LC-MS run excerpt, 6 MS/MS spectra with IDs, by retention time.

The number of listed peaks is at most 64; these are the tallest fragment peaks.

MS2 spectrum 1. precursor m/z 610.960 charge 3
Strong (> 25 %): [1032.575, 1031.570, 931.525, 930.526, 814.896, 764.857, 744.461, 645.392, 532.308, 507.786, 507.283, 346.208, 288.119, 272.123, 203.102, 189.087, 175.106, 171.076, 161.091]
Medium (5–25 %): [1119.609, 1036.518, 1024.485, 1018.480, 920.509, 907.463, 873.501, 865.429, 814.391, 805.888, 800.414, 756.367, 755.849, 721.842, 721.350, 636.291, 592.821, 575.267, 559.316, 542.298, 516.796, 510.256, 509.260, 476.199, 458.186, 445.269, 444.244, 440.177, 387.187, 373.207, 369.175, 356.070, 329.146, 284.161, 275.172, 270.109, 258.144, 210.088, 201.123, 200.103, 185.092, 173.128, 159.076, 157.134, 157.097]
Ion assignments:
- y8, 800.414
- y14^2+, 721.350
- y15^2+, 764.857
- y16^2+, 814.391
- b2, 203.102
- b6, 559.316
- b13^2+, 636.291
- y4-18, 444.244
- y15-18^2+, 755.849
- y16-17^2+, 805.888
- b2-18, 185.092
- b3-18, 284.161
- a2, 175.106
- y16^2+ iso1, 814.896
Possible sequences:
  TTVSGLSHSC(+57.02)PGSPDLSK via the M+1 peak, high, 85%
Modified residues: carbamidomethylation on C10; Cleavages seen: 6 of 17; Order not shown by the fragments: G5-L6, S7-C10, P11-S13, P14-K18

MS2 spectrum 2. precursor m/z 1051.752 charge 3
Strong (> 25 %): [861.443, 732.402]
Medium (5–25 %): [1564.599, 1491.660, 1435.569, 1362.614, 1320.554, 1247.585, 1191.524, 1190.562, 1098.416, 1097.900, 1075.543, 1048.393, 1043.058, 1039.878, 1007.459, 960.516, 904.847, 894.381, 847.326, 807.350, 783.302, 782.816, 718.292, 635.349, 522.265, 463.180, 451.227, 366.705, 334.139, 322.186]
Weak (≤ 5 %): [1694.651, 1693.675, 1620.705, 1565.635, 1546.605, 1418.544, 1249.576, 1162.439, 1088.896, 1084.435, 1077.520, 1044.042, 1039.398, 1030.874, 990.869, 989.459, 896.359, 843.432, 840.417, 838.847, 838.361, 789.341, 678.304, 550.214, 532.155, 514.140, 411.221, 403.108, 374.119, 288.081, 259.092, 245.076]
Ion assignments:
- y2, 322.186
- y3, 451.227
- y4, 522.265
- y5, 635.349
- y6, 732.402
- y6^2+, 366.705
- y7, 861.443
- y8, 960.516
- y9, 1075.543
- y10, 1190.562
- y11, 1247.585
- y12, 1362.614
- y13, 1491.660
- y14, 1620.705
- b3, 334.139
- b4, 463.180
- b5, 550.214
- b6, 678.304
- b7, 807.350
- b8, 894.381
- b9, 1007.459
- b12, 1418.544
- b18^2+, 1039.878
- y7-18, 843.432
- b7-18, 789.341
- b9-18, 989.459
- b11-98, 1191.524
- b12-98, 1320.554
- b13-98, 1435.569
- b13-98^2+, 718.292
- b14-98^2+, 782.816
- b15-98, 1693.675
- b15-98^2+, 847.326
- b16-98^2+, 904.847
- b18-98^2+, 990.869
- b19-98^2+, 1048.393
- b21-98^2+, 1162.439
- internal-DE, 245.076
- internal-EE, 259.092
- internal-DGD, 288.081
- internal-EDE, 374.119
- internal-DGDD, 403.108
- internal-EPIA, 411.221
Possible sequences:
  FGEESKESLS(+79.97)DEDEEDGDDVEPIAEFR, high, 95%
Modified residues: phosphorylation on S10; Cleavages seen: 21 of 26; Order not shown by the fragments: F1-E3, S10-E12, F26-R27

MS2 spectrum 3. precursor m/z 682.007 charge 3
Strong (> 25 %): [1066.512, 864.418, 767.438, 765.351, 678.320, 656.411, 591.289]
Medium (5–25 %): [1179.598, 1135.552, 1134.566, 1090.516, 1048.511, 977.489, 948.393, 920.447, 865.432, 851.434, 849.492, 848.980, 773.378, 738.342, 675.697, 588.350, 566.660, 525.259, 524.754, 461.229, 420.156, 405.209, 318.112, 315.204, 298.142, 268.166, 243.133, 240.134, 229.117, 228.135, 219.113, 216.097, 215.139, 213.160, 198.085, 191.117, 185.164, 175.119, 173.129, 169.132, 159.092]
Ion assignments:
- y1, 175.119
- y3, 405.209
- y4, 591.289
- y5, 678.320
- y6, 765.351
- y7, 864.418
- b6, 738.342
- b7, 851.434
- b9, 1066.512
- b10, 1179.598
- y13-17^2+, 773.378
- b8-18, 920.447
- b9-18, 1048.511
- b9-18^2+, 524.754
- internal-LV-28, 185.164
- internal-LV, 213.160
- internal-EL-28, 215.139
- internal-SQ, 216.097
- internal-EL, 243.133
- imm(W), 159.092
- b9-18^2+ iso1, 525.259
Possible sequences:
  ETHLQELSQLVSSWTER via the M+1 peak, very high, 99%
Modified residues: none; Cleavages seen: 9 of 16; Order not shown by the fragments: E1-E6, S8-Q9, T15-E16

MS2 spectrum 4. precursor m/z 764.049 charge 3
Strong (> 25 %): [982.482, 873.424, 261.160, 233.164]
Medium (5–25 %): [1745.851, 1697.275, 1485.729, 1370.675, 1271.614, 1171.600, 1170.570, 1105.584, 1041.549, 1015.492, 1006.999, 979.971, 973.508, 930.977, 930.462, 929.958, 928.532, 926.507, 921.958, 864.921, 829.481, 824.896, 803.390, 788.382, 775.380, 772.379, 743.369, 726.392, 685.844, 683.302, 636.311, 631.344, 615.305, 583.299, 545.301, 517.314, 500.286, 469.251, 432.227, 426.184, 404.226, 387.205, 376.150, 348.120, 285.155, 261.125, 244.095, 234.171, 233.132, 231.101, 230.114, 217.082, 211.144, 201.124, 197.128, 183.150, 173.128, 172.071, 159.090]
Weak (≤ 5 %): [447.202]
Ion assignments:
- y3, 469.251
- y5, 726.392
- y7, 926.507
- y8, 1041.549
- y9, 1170.570
- y10, 1271.614
- y10^2+, 636.311
- y11, 1370.675
- y11^2+, 685.844
- y12, 1485.729
- y12^2+, 743.369
- y13^2+, 824.896
- y14, 1745.851
- y14^2+, 873.424
- y15^2+, 929.958
- y17^2+, 1015.492
- b2, 261.160
- b4, 432.227
- b5, 545.301
- y14-17^2+, 864.921
- y17-17^2+, 1006.999
- b7-17, 788.382
- a2, 233.164
- a4, 404.226
- a5, 517.314
- internal-GN, 172.071
- internal-VT-28, 173.128
- internal-LP-28, 183.150
- internal-VT, 201.124
- internal-LP, 211.144
- internal-PY, 261.125
- internal-LGN, 285.155
- internal-PYD, 376.150
- y15^2+ iso1, 930.462
Possible sequences:
  FLGNLPYDVTEDSIKEFFR, very high, 99%
Modified residues: none; Cleavages seen: 12 of 18; Order not shown by the fragments: F1-L2, G3-N4, S13-I14, K15-E16, F17-R19

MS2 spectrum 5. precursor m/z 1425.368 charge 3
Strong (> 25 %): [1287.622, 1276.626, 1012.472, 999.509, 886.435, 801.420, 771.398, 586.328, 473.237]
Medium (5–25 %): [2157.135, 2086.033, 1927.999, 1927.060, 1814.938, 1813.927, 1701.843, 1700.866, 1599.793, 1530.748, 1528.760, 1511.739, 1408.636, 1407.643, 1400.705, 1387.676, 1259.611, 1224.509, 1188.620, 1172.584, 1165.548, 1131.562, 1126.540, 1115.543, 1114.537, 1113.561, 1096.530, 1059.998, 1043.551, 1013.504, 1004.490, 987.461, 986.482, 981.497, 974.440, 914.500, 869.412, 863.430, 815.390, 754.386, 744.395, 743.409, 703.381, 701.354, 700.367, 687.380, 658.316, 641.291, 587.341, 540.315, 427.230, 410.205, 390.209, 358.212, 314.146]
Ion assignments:
- y3, 390.209
- y5, 586.328
- y6, 687.380
- y7, 744.395
- y8, 801.420
- y9, 914.500
- y10, 1043.551
- y11, 1172.584
- y12, 1287.622
- y13, 1400.705
- y14, 1528.760
- y15, 1599.793
- y16, 1700.866
- y17, 1813.927
- b3, 314.146
- b4, 427.230
- b5, 540.315
- b6, 703.381
- b9, 1131.562
- b11, 1259.611
- b12, 1387.676
- y14-17, 1511.739
- y25-18^2+, 1276.626
- b4-17, 410.205
- b8-17, 986.482
- b9-18, 1113.561
- b9-17, 1114.537
- b9-17 iso1, 1115.543
- y17 iso1, 1814.938
Possible sequences:
  QGQIIYNWQGAQSTQDEVAASAILTAQLDEELGGTPVQSR via the M+1 peak, high, 85%
Modified residues: none; Cleavages seen: 21 of 39; Order not shown by the fragments: Q1-Q3, N7-Q9, G10-A11, S13-I23, P36-V37, Q38-R40

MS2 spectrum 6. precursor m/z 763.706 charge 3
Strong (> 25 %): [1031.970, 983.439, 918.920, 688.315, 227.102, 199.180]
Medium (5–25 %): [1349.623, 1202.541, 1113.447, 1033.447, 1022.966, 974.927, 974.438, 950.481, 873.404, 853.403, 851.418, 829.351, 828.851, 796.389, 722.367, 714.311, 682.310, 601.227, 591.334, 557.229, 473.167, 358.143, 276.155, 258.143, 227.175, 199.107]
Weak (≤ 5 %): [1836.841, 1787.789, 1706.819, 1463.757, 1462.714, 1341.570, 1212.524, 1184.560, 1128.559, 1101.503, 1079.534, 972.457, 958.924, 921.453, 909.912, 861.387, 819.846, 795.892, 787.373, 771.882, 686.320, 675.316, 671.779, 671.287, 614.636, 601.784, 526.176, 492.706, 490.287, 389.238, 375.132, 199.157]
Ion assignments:
- y2, 276.155
- y3, 389.238
- y4, 490.287
- y5, 591.334
- y6, 722.367
- y7, 851.418
- y8, 950.481
- y9, 1101.503
- y10^2+, 601.784
- y11, 1349.623
- y11^2+, 675.316
- y12, 1462.714
- y13^2+, 795.892
- y14^2+, 853.403
- y15, 1836.841
- y15^2+, 918.920
- y16^2+, 983.439
- y17^2+, 1031.970
- y17^3+, 688.315
- b2, 227.175
- y2-18, 258.143
- y10-18, 1184.560
- y13-17^2+, 787.373
- y15-18^2+, 909.912
- y16-18^2+, 974.438
- y16-17^2+, 974.927
- y17-18^2+, 1022.966
- a2, 199.180
- internal-PE-28, 199.107
- internal-PE, 227.102
- internal-PEM, 358.143
- internal-MDQ, 375.132
- internal-PEMD, 473.167
- internal-PEMDQ, 601.227
- internal-PEMDQI, 714.311
Possible sequences:
  LIPEMDQIFTEVEMTTLEK + a sodium ion in place of a proton (+21.982 Da) (site open), high, 90%

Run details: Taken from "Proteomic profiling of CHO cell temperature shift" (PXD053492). Derived from Cricetulus griseus. The sample: strain: CHO-K1 (monoclonal antibody producing); material: cells; medium: SFM-II; treatment: 37 °C (no shift). The digestion used trypsin. Which instrument and fragmentation? Orbitrap Eclipse and HCD.